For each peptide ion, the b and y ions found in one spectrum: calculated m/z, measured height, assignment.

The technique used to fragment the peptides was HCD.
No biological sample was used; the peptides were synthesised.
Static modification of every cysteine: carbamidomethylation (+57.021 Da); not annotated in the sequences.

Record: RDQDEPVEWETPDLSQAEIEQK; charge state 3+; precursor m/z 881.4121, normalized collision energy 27
BEGIN PEAKS
147.113 (706) (y1)
258.114 (203) (b4^2)
275.171 (1036) (y2)
371.162 (829) (b6^2)
404.214 (1862) (y3)
420.696 (305) (b7^2)
485.217 (905) (b8^2)
515.221 (1113) (b4)
517.298 (1630) (y4)
578.257 (1787) (b9^2)
629.320 (8003) (y11^2)
642.778 (1858) (b10^2)
644.263 (4690) (b5)
646.341 (1157) (y5)
679.844 (3225) (y12^2)
693.302 (2607) (b11^2)
717.378 (1871) (y6)
741.828 (204) (b12^2)
799.342 (161) (b13^2)
837.404 (473) (y14^2)
840.385 (4407) (b7)
845.436 (1147) (y7)
855.884 (351) (b14^2)
899.400 (168) (b15^2)
901.926 (189) (y15^2)
932.468 (4036) (y8)
969.427 (10000) (b8)
998.948 (384) (b17^2)
999.986 (293) (y17^2)
1045.552 (1150) (y9)
1063.469 (221) (b18^2)
1155.506 (2842) (b9)
1160.579 (877) (y10)
1184.532 (176) (b20^2)
1257.632 (9741) (y11)
1284.549 (3003) (b10)
1358.680 (2561) (y12)
1385.597 (3193) (b11)
1487.722 (564) (y13)
1597.677 (153) (b13)
END PEAKS

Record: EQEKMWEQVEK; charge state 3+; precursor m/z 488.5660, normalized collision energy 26
BEGIN PEAKS
147.113 (3076) (y1)
188.116 (68) (y3^2)
252.145 (504) (y4^2)
258.108 (1232) (b2)
276.155 (3110) (y2)
316.666 (290) (y5^2)
375.224 (4561) (y3)
387.151 (46) (b3)
409.706 (974) (y6^2)
475.226 (717) (y7^2)
481.208 (390) (b7^2)
503.282 (7402) (y4)
515.246 (178) (b4)
539.273 (5391) (y8^2)
545.237 (167) (b8^2)
603.795 (6597) (y9^2)
632.325 (10000) (y5)
646.286 (217) (b5)
667.824 (405) (y10^2)
818.404 (4341) (y6)
832.366 (242) (b6)
949.445 (1992) (y7)
961.408 (118) (b7)
1089.467 (45) (b8)
END PEAKS

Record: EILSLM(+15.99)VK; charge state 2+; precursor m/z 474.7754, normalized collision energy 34
BEGIN PEAKS
147.113 (1233) (y1)
243.134 (1963) (b2)
246.181 (1504) (y2)
353.712 (362) (y6^2)
356.218 (47) (b3)
393.217 (3047) (y3)
506.301 (3145) (y4)
593.333 (10000) (y5)
706.417 (4951) (y6)
819.501 (103) (y7)
END PEAKS

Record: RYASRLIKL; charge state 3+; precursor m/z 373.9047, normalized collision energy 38
BEGIN PEAKS
132.102 (1421) (y1)
260.197 (355) (y2)
317.675 (10000) (b5^2)
320.172 (603) (b2)
365.253 (42) (y6^2)
373.281 (49) (y3)
374.217 (1362) (b6^2)
391.209 (884) (b3)
430.759 (1058) (b7^2)
478.241 (1591) (b4)
494.806 (531) (b8^2)
634.342 (82) (b5)
747.426 (138) (b6)
860.510 (124) (b7)
END PEAKS

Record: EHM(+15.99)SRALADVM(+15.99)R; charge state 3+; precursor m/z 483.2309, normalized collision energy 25
BEGIN PEAKS
175.119 (618) (y1)
267.109 (2881) (b2)
268.628 (96) (y4^2)
304.147 (342) (y5^2)
322.154 (256) (y2)
329.142 (302) (b5^2)
364.661 (168) (b6^2)
414.144 (273) (b3)
421.203 (253) (b7^2)
421.223 (1639) (y3)
456.721 (386) (b8^2)
474.258 (640) (y8^2)
514.235 (563) (b9^2)
517.774 (3987) (y9^2)
536.250 (1559) (y4)
563.769 (140) (b10^2)
591.292 (10000) (y10^2)
607.287 (3142) (y5)
659.821 (481) (y11^2)
720.371 (459) (y6)
791.408 (235) (y7)
END PEAKS

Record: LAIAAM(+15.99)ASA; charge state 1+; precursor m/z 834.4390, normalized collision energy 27
BEGIN PEAKS
185.128 (1285) (b2)
248.124 (481) (y3)
298.213 (3203) (b3)
369.250 (3625) (b4)
395.159 (7964) (y4)
440.287 (5278) (b5)
466.197 (5757) (y5)
537.234 (4055) (y6)
587.322 (9653) (b6)
650.318 (3899) (y7)
658.359 (10000) (b7)
721.355 (262) (y8)
745.391 (3687) (b8)
END PEAKS

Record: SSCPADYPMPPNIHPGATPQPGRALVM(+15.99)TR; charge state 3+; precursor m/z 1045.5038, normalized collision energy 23
BEGIN PEAKS
335.102 (612) (b3)
503.192 (431) (b5)
508.787 (217) (y9^2)
618.219 (1332) (b6)
621.343 (406) (y11^2)
781.282 (1801) (b7)
784.422 (2761) (y15^2)
852.952 (1256) (y16^2)
1009.375 (757) (b9)
1015.042 (369) (y19^2)
1063.568 (6304) (y20^2)
1129.088 (637) (y21^2)
1177.615 (10000) (y22^2)
1259.146 (2542) (y23^2)
1316.660 (739) (y24^2)
1352.178 (293) (y25^2)
1400.705 (1539) (y26^2)
1567.667 (568) (b14)
END PEAKS

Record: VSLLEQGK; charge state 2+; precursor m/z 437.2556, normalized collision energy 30
BEGIN PEAKS
147.113 (3044) (y1)
187.108 (4795) (b2)
204.134 (1185) (y2)
287.663 (323) (y5^2)
300.192 (422) (b3)
332.193 (2281) (y3)
344.205 (1129) (y6^2)
461.235 (4778) (y4)
574.320 (7446) (y5)
670.377 (354) (b6)
687.404 (8564) (y6)
774.436 (10000) (y7)
END PEAKS

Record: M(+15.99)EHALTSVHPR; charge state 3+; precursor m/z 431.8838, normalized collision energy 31
BEGIN PEAKS
175.119 (3293) (y1)
205.119 (3765) (y3^2)
254.653 (473) (y4^2)
272.172 (10000) (y2)
277.085 (500) (b2)
298.169 (947) (y5^2)
348.693 (1284) (y6^2)
409.231 (7012) (y3)
414.144 (847) (b3)
440.754 (767) (y8^2)
485.181 (1236) (b4)
508.299 (2032) (y4)
509.283 (2979) (y9^2)
595.331 (2888) (y5)
598.265 (1458) (b5)
696.379 (2102) (y6)
699.313 (880) (b6)
786.345 (1089) (b7)
809.463 (894) (y7)
880.500 (980) (y8)
885.413 (605) (b8)
END PEAKS

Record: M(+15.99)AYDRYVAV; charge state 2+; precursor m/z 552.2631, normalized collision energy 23
BEGIN PEAKS
118.086 (2072) (y1)
189.123 (7188) (y2)
219.080 (2465) (b2)
288.192 (315) (y3)
382.143 (1086) (b3)
408.671 (3152) (b6^2)
443.227 (87) (y7^2)
451.255 (91) (y4)
458.205 (5952) (b7^2)
493.724 (8081) (b8^2)
497.170 (195) (b4)
607.356 (443) (y5)
653.271 (363) (b5)
722.383 (2155) (y6)
816.334 (2722) (b6)
885.446 (4890) (y7)
915.403 (10000) (b7)
956.484 (1026) (y8)
986.440 (3647) (b8)
END PEAKS

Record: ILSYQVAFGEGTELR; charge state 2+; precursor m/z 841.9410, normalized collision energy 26
BEGIN PEAKS
175.119 (454) (y1)
227.175 (2156) (b2)
288.203 (620) (y2)
314.207 (1360) (b3)
417.246 (363) (y3)
477.271 (252) (b4)
518.293 (323) (y4)
575.315 (1804) (y5)
603.809 (383) (y11^2)
605.329 (1212) (b5)
685.341 (609) (y12^2)
704.398 (1851) (b6)
728.857 (406) (y13^2)
761.379 (5674) (y7)
775.435 (884) (b7)
785.399 (208) (y14^2)
908.447 (5952) (y8)
922.503 (583) (b8)
979.484 (10000) (y9)
1078.553 (5176) (y10)
1108.567 (98) (b10)
1206.611 (2783) (y11)
1369.675 (872) (y12)
1456.707 (2047) (y13)
1569.791 (59) (y14)
END PEAKS

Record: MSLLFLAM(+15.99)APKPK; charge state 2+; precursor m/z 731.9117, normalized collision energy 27
BEGIN PEAKS
147.113 (556) (y1)
219.080 (1354) (b2)
244.166 (3140) (y2)
332.164 (6045) (b3)
372.261 (282) (y3)
436.257 (199) (y8^2)
445.248 (2444) (b4)
469.313 (2532) (y4)
509.791 (999) (y9^2)
540.350 (1793) (y5)
566.333 (1805) (y10^2)
592.316 (1322) (b5)
622.875 (1813) (y11^2)
666.391 (1053) (y12^2)
687.386 (2944) (y6)
705.400 (854) (b6)
758.423 (7275) (y7)
776.438 (607) (b7)
871.507 (7446) (y8)
923.473 (477) (b8)
994.510 (775) (b9)
1018.575 (10000) (y9)
1091.563 (200) (b10)
1131.659 (2568) (y10)
1219.658 (259) (b11)
1244.744 (386) (y11)
1331.776 (288) (y12)
END PEAKS

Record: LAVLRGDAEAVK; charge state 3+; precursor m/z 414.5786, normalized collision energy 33
BEGIN PEAKS
147.113 (8862) (y1)
185.128 (3184) (b2)
246.181 (3005) (y2)
284.197 (191) (b3)
317.218 (1799) (y3)
423.227 (296) (y8^2)
446.261 (246) (y4)
479.769 (2362) (y9^2)
517.298 (995) (y5)
529.304 (7451) (y10^2)
564.822 (10000) (y11^2)
632.325 (97) (y6)
689.346 (591) (y7)
725.430 (106) (b7)
845.448 (86) (y8)
925.510 (413) (b9)
958.532 (97) (y9)
996.547 (183) (b10)
END PEAKS

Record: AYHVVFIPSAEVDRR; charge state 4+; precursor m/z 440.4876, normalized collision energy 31
BEGIN PEAKS
166.114 (403) (y2^2)
175.119 (858) (y1)
273.161 (99) (y4^2)
310.498 (1747) (y8^3)
331.220 (1082) (y2)
337.683 (80) (y5^2)
359.190 (69) (b6^2)
372.167 (1099) (b3)
416.717 (2124) (y7^2)
465.244 (10000) (y8^2)
471.235 (1210) (b4)
521.786 (193) (y9^2)
545.315 (87) (y4)
570.303 (1646) (b5)
595.320 (186) (y10^2)
674.358 (105) (y5)
694.388 (53) (y12^2)
717.372 (1799) (b6)
830.456 (120) (b7)
832.427 (120) (y7)
END PEAKS